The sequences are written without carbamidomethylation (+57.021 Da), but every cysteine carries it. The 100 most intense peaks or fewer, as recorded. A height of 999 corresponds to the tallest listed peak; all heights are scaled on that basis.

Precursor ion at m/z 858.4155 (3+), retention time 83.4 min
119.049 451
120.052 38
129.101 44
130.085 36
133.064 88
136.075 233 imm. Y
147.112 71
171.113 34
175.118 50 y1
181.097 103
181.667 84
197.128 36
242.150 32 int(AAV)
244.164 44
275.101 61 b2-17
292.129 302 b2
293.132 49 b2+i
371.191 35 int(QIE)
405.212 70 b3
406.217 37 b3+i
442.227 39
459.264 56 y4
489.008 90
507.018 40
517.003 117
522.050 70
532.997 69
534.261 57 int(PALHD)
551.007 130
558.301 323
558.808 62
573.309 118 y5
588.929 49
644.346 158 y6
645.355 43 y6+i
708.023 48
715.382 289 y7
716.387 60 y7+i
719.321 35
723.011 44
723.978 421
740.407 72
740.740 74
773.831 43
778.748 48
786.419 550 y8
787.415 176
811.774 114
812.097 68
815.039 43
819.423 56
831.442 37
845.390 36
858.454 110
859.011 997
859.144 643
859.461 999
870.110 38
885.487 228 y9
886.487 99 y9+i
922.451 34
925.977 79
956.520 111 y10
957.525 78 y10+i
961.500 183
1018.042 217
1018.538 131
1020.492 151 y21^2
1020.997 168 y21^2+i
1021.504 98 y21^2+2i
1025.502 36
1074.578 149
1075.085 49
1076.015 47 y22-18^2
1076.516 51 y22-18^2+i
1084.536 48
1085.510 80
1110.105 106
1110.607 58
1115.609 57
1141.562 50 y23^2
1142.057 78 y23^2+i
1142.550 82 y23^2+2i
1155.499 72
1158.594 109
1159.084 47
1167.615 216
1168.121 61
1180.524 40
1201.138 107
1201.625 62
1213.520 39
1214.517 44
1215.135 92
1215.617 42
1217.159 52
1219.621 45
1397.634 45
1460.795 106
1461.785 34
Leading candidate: YQIEPALHDGDYSGAAVAAANGLNR (99%)
Formula: C111H169N33O38
Monoisotopic mass: 2572.2306 Da
Mass error: -2.3 ppm
Intensity explained: 29%
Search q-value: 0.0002
Protein: UPF0603 protein Rv2345 (Rv2345, P9WFJ5)
Protein positions: 130-154
Species: Mycobacterium tuberculosis

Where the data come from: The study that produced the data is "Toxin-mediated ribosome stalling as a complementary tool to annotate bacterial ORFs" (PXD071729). Taxonomy: Mycobacterium tuberculosis H37Rv. The proteins underwent trypsin digestion. Mass spectrometer: Orbitrap Eclipse.